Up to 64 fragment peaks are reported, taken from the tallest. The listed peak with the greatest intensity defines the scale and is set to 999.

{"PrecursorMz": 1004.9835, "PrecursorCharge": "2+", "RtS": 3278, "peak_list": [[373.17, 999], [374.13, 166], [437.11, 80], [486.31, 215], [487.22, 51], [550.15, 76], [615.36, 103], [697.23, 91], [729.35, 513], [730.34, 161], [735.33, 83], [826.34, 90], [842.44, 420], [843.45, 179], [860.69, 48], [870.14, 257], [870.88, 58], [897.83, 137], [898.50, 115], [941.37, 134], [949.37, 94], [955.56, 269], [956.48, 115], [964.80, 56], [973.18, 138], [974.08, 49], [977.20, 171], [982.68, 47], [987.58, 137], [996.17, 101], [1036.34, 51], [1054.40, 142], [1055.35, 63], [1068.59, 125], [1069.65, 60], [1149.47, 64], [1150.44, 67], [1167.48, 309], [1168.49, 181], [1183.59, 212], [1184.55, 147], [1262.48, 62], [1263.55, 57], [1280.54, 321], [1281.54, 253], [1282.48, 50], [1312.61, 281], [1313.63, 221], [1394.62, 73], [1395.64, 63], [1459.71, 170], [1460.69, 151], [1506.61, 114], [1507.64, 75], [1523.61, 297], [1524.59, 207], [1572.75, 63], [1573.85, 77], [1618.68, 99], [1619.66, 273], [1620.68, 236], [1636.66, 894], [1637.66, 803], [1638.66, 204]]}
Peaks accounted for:
ion	m/z
y3	373.17
y4	486.31
y5	615.36
y6	729.35
y7	842.44
y8	955.56
y9	1068.59
y10	1183.59
y11	1312.61
y12	1459.71
y13	1572.75
y14²⁺	860.69
b3	437.11
b4	550.15
b5	697.23
b6	826.34
b7	941.37
b8	1054.40
b9	1167.48
b10	1280.54
b11	1394.62
b12	1523.61
b13	1636.66
b8-H2O	1036.34
b9-H2O	1149.47
b9-NH3	1150.44
b10-H2O	1262.48
b12-NH3	1506.61
b13-H2O	1618.68
b13-NH3	1619.66
parent-H2O²⁺	996.17
y3 13C	374.13
y4 13C	487.22
y6 13C	730.34
y7 13C	843.45
y8 13C	956.48
b8 13C	1055.35
y9 13C	1069.65
b9 13C	1168.49
y10 13C	1184.55
b10 13C	1281.54
y11 13C	1313.63
b11 13C	1395.64
y12 13C	1460.69
b12-NH3 13C	1507.64
b12 13C	1524.59
y13 13C	1573.85
b13-NH3 13C	1620.68
b13 13C	1637.66
Peptide matches: {"C(cam)EM(ox)LFEDLLLNEIPEK": "very strong"}
PTMs: carbamidomethylation on C1 and oxidation on M3 | Explained intensity: 86% | Bond coverage: 12 of 15 | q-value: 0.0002 | Observed mass: 2007.952 Da | Stretches of unproven order: C1-E2, P14-K16

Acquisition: Synthetic tryptic peptides representing human proteins were made in pools of about 1,000 peptides and measured by LC-MS/MS. Runs differ by peptide pool and by fragmentation method (HCD, CID, ETD, EThCD), to build a spectral library for deep-learning spectrum prediction. Recorded for this sample: run type: standard; material: synthetic tryptic peptide pool. The measurements used Orbitrap Fusion ETD as the mass spectrometer and CID for fragmentation. The fragment scans are low resolution (about ±0.5 m/z). The sample consists of synthetic peptides.